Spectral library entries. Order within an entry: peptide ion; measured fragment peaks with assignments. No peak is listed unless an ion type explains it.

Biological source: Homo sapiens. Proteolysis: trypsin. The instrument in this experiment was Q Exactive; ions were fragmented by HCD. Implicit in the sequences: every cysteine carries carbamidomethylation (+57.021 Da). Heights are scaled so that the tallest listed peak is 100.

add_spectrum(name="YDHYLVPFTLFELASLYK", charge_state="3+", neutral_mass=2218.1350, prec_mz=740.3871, masses=[791.370, 510.290, 310.174, 581.328, 692.303, 970.519, 823.461, 579.218, 694.410, 346.175, 328.162, 251.101, 390.202, 416.159, 423.260], heights=[100, 57, 50, 30, 28, 27, 27, 25, 23, 20, 18, 17, 15, 14, 12], ion=["b6", "y4", "y2", "y5", "b5", "y8", "y7", "b4", "y6", "internal-PFT", "internal-PFT-H2O", "a2", "internal-LFE", "b3", "y3"])
Confidence in the match: 0.99

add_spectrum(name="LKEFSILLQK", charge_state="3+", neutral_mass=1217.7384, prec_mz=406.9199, masses=[86.097, 129.102, 120.081, 147.113, 130.086, 258.143, 102.055, 101.071, 501.339, 388.255, 518.299, 257.161, 275.171], heights=[100, 22, 22, 13, 8, 5, 4, 3, 3, 2, 2, 2, 2], ion=["L/I immonium", "y1-H2O", "F immonium", "y1", "y1-NH3", "y2-NH3", "E immonium", "Q immonium", "y4", "y3", "b4", "y2-H2O", "y2"])
Confidence in the match: 0.90
Alternatives: LLEKFSLIQK, 0.10